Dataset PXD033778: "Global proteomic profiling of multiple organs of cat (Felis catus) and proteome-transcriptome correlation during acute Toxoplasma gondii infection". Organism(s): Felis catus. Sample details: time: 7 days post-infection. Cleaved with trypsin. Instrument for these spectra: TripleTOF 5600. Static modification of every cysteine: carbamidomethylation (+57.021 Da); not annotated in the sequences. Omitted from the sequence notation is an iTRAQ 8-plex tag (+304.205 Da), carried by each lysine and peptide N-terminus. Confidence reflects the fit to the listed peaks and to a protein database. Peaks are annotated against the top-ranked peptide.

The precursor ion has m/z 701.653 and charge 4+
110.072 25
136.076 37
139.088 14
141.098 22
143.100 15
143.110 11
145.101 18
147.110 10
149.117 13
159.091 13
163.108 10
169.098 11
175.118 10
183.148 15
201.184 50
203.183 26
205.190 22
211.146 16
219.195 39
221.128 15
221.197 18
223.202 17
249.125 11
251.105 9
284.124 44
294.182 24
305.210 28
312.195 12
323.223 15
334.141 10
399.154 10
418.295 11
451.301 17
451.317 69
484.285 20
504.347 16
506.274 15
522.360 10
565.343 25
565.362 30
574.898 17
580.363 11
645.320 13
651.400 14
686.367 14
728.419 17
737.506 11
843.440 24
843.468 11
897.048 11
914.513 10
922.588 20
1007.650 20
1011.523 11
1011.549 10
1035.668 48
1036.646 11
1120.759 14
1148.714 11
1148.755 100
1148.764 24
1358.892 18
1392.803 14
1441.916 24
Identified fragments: 451.317 = y(1) | 565.362 = y(2) | 728.419 = y(3) | 843.440 = y(4) | 1011.549 = y(6) | 506.274 = y(6)++ | 737.506 = b(1) | 922.588 = b(3) | 1035.668 = b(4) | 1148.764 = b(5) | 1358.892 = b(7) | 897.048 = b(11)++ | 1441.916 = b(8)-H2O | 1120.759 = a(5) | 284.124 = int ADP | 334.141 = int FAD | 645.320 = int PLTFAD | 136.076 = immonium Y | 305.210 = intact tag
Call: KQGLLPLTFADPADYNK - 0.99
Calculated mass: 2802.6048 Da
Share of listed intensity explained: 36%
Backbone bonds with an ion: 10 of 16
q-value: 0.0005
Observed mass: 2802.583 Da
Residues the ladder does not order: Q2-G3, P6-L7, T8-D11, P12-A13